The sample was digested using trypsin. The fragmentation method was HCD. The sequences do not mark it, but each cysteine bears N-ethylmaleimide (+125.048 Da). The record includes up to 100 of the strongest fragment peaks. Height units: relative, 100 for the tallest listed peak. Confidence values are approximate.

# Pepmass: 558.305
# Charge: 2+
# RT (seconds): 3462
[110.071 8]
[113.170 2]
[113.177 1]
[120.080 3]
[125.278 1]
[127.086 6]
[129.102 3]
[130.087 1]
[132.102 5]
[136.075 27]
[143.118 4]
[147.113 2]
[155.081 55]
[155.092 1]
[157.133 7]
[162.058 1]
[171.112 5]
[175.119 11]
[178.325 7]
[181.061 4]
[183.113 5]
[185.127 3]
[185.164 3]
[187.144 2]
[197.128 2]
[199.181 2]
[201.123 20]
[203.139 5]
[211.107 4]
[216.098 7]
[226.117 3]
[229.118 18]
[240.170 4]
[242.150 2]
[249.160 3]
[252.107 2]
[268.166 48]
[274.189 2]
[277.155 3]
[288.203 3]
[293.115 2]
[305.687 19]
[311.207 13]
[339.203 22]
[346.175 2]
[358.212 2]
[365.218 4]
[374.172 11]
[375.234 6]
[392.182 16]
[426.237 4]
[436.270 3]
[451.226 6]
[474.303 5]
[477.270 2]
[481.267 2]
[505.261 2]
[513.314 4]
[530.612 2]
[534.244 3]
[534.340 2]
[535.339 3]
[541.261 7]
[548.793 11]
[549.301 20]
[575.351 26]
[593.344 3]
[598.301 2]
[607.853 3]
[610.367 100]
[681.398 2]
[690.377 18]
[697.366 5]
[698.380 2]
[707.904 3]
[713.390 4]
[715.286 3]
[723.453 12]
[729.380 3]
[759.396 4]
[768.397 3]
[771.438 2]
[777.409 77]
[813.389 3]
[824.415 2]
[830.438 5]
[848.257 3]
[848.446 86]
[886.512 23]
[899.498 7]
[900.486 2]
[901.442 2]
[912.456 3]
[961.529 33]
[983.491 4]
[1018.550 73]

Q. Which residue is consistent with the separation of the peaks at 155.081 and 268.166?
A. With a residue mass of 113.084, leucine or isoleucine (L/I) matches the gap of 113.085.

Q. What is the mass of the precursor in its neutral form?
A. A neutral mass of 1114.595 Da follows from (m/z − 1.00728) × 2.

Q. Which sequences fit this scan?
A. PGLASDTVTVR
How sure: 0.99

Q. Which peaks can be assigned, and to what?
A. 848.446 is y8; 777.409 is y7; 1018.550 is y10; 155.081 is b2; 268.166 is b3; 961.529 is y9; 575.351 is y5; 339.203 is b4; 201.123 is internal TV; 549.301 is precursor-H2O^2; 690.377 is y6; 311.207 is a4; 175.119 is y1; 541.261 is b6; 157.133 is internal LA-CO; 375.234 is y3; 127.086 is a2; 183.113 is internal TV-H2O; 474.303 is y4; 171.112 is internal GL; 830.438 is y8-H2O; 143.118 is internal GL-CO; 759.396 is y7-H2O; 240.170 is a3; 426.237 is b5; 185.127 is internal LA; 242.150 is internal GLA; 824.415 is b9-H2O; 481.267 is y9^2; 358.212 is y3-NH3; 274.189 is y2

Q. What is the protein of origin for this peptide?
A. Proteasome subunit beta (AAT19DRAFT_13129, A0A061AVP2, Rhodotorula toruloides), residues 54 to 64 (shared; other genes: 2).